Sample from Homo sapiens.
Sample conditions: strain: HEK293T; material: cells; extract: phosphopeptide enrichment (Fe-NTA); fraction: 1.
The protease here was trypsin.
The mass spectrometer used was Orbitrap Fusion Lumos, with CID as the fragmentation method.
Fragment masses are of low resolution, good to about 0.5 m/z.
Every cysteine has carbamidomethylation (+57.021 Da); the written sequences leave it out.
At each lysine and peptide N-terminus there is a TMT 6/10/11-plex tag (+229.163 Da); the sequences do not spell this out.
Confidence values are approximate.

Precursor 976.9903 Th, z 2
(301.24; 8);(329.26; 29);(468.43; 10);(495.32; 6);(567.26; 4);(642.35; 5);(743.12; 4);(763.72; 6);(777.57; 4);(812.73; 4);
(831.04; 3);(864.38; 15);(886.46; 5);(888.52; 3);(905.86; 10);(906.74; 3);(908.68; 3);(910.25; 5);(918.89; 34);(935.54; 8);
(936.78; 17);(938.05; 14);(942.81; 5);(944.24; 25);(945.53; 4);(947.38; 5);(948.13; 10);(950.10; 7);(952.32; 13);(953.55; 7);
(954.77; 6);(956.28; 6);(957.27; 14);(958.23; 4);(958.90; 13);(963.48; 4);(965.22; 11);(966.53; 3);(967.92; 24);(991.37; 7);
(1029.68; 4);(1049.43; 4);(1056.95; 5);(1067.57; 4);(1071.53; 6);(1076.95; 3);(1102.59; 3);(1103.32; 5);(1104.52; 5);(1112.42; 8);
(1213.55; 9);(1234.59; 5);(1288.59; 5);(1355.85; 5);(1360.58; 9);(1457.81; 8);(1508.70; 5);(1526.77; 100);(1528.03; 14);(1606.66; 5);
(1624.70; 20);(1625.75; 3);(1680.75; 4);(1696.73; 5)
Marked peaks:
301.24 a1
329.26 b1
495.32 b3-H3PO4
567.26 y4
642.35 b4-H3PO4
812.73 y13²⁺
864.38 y7
947.38 y8-H2O
965.22 y8
967.92 prec-H2O²⁺
991.37 b7-H3PO4
1071.53 b7-H2O
1112.42 y9
1213.55 y10
1288.59 b10-H3PO4
1360.58 y11
1526.77 y13-H3PO4
1606.66 y13-H2O
1624.70 y13
1625.75 y13 13C
1680.75 b13-H3PO4
Matches:
1. VPS[Phospho]FTFTPTVTYQR - almost certain
Modifications: phosphorylation on S3; Molecular formula: C85[13C]4H135N19[15N]O27P; Monoisotopic mass: 1951.9648 Da; Precursor error: +0.7 ppm; Bond coverage: 7 of 13; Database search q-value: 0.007; Protein match: Roundabout homolog 1 (ROBO1, Q9Y6N7); Location: 938-951; Order not shown by the fragments: P2-S3, P8-V10, T11-R14